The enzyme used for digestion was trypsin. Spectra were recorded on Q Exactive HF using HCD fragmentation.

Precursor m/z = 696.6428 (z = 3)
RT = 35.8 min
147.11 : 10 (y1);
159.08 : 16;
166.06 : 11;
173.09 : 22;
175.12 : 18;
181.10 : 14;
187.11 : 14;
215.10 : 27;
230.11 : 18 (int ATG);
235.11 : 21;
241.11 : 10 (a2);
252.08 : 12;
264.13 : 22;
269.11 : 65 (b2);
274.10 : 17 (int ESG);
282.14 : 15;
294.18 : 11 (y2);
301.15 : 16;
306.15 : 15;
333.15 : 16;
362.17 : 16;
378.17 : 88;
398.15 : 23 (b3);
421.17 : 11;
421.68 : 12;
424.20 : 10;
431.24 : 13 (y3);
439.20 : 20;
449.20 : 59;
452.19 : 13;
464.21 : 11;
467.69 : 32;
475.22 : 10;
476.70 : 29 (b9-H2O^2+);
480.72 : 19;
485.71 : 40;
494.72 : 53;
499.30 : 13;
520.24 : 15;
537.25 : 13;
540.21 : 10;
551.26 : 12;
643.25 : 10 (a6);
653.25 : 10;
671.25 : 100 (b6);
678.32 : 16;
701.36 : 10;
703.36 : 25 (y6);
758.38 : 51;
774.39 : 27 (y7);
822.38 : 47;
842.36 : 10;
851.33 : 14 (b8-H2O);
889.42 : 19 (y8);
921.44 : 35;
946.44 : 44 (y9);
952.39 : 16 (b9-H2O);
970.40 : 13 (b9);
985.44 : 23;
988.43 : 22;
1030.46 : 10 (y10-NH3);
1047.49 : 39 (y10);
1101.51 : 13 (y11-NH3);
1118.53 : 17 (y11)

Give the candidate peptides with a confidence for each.
#1 MHESGEPTTATGDASANHFK, probability 0.99

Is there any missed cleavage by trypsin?
Missed cleavages: none.

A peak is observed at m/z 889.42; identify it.
The annotation at m/z 889.42 is y8, which stands for the last 8 residues (DASANHFK), charge 1+.

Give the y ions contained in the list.
y1, y2, y3, y6, y7, y8, y9, y10 and y11.

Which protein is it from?
Mitochondrial ornithine transporter 1 (CELE_T10F2.2, Q10050, Caenorhabditis elegans), residues 1 to 20.